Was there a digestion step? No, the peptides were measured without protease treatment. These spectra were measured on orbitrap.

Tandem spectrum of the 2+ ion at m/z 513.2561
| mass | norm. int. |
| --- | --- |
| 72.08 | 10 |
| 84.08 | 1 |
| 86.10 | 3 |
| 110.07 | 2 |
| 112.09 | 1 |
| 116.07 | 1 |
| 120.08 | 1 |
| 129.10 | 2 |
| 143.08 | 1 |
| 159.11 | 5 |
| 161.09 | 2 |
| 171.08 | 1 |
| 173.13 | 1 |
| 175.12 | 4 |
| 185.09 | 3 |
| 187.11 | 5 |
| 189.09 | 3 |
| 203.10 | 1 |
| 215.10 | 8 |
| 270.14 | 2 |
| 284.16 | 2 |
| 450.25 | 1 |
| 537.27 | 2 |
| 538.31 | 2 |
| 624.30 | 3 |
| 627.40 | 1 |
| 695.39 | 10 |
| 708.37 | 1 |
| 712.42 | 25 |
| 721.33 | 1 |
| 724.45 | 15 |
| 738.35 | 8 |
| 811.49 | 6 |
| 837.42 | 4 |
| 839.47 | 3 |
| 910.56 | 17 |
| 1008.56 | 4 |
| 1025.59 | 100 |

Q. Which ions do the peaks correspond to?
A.
ion	m/z
V immonium	72.08
y7	738.35
y8	837.42
y1	175.12
y6	624.30
b2	189.09
a2	161.09
y5	537.27
b3-18	270.14
F immonium	120.08
y4	450.25
b2-18	171.08
y7-17	721.33
R-17 immonium	112.09

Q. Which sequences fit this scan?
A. STVNSSAGFR
Estimated probability: 99%
Not ruled out: none close